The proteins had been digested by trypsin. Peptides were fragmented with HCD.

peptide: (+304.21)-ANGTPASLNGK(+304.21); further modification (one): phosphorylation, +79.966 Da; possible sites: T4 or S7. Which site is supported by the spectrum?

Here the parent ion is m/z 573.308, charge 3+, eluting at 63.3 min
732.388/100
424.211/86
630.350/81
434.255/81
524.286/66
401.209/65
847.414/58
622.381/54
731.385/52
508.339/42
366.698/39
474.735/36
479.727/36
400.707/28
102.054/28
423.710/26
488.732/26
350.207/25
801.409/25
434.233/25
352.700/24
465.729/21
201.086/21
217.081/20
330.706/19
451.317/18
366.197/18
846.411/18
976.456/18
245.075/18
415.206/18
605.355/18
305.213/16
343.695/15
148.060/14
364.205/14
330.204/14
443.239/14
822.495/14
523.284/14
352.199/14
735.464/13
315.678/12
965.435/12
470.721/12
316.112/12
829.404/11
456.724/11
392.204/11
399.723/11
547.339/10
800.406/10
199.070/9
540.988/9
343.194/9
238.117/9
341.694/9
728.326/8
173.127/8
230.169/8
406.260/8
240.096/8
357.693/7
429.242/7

Ion evidence (b(4)+ at 728.326 and y(5)+ at 822.495) fits T4, not S7. The modified site is T4, giving (+304.21)-ANGT(+79.97)PASLNGK(+304.21).

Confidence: 99%
Peak assignments: {"whole tag": 305.213, "y(1)+": 451.317, "y(2)+": 508.339, "y(3)-NH3+": 605.355, "y(3)+": 622.381, "b(4)-H3PO4+": 630.350, "b(4)+": 728.326, "y(4)+": 735.464, "y(5)+": 822.495, "b(7)-H2O+": 965.435}